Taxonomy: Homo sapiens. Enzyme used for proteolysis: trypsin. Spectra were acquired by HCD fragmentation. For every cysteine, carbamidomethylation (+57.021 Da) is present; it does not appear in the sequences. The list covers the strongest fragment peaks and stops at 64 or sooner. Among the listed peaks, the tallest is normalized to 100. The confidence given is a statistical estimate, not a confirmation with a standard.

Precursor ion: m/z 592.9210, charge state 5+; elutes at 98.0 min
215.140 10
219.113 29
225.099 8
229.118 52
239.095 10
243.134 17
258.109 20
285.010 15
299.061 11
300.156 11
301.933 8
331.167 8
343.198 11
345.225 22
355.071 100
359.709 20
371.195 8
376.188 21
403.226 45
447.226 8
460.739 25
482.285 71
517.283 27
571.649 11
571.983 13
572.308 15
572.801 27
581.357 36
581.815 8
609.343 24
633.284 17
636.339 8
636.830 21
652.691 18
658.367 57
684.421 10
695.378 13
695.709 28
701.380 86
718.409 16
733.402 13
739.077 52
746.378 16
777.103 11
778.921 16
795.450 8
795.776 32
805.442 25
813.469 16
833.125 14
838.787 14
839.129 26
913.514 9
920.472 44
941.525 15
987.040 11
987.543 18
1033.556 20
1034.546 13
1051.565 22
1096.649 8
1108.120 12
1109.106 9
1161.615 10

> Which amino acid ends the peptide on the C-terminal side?
R = arginine.

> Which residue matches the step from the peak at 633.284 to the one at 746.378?
Gap of 113.094 observed, consistent with residue mass 113.084 for leucine or isoleucine (L/I).

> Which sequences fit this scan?
1. DLFAEGLLEFLRPAVQQLDSHVHAVR (confidence 99%)

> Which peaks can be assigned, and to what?
345.225 y3, 482.285 y4, 581.357 y5, 718.409 y6, 359.709 y6^2, 805.442 y7, 403.226 y7^2, 920.472 y8, 460.739 y8^2, 1033.556 y9, 517.283 y9^2, 1161.615 y10, 778.921 y14^2, 571.649 y15^3, 913.514 y16^2, 609.343 y16^3, 987.040 y17^2, 658.367 y17^3, 1051.565 y18^2, 701.380 y18^3, 1108.120 y19^2, 739.077 y19^3, 795.776 y21^3, 838.787 y22^3, 229.118 b2, 376.188 b3, 447.226 b4, 633.284 b6, 746.378 b7, 572.308 y10-H2O^2, 572.801 y10-NH3^2, 636.339 y11-H2O^2, 636.830 y11-NH3^2, 215.140 int. LE-CO, 219.113 int. FA, 225.099 int. SH, 243.134 int. LE, 258.109 int. AEG, 300.156 int. EGL, 371.195 int. AEGL, 571.983 y15^3 iso1, 987.543 y17^2 iso1

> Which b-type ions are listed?
b2, b3, b4, b6 and b7.